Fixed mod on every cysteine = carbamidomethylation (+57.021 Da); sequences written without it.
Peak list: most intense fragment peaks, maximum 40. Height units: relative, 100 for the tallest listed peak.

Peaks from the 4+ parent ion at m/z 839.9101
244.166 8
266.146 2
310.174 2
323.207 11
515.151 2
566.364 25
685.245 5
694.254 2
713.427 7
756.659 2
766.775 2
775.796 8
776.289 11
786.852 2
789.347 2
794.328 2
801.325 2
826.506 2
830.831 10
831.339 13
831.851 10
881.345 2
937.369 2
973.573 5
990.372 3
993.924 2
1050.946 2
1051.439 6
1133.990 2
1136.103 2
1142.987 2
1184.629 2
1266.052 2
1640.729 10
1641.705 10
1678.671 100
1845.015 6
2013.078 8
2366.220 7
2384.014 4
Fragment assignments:
244.166,y2+ +PK
566.364,y5+ +PPK
713.427,y6+ +F
826.506,y7+ +L
973.573,y8+ +F
1845.015,y17+
2013.078,y19+ +PA
990.372,b8+
937.369,b16++
993.924,b17++ +L
1050.946,b19++ +GG
1142.987,b21++ +PS
2384.014,b22+ +V
1266.052,b23++ +F
1133.990,b21-H2O++
266.146,internal-PAP
323.207,internal-PPK
Sequence: SCDKTHTCPPCPAPELLGGPSVFLFPPKPK with a sodium ion in place of a proton (+21.982 Da) (unlocalised) - 0.40

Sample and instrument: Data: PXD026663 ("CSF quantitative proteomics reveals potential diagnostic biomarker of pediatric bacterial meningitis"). The analysed material came from Homo sapiens. Sample conditions: material: cerebrospinal fluid. Cleaved with trypsin. The data come from Q Exactive. Fragment m/z values are singly charged equivalents where a charge could be assigned, and as recorded otherwise.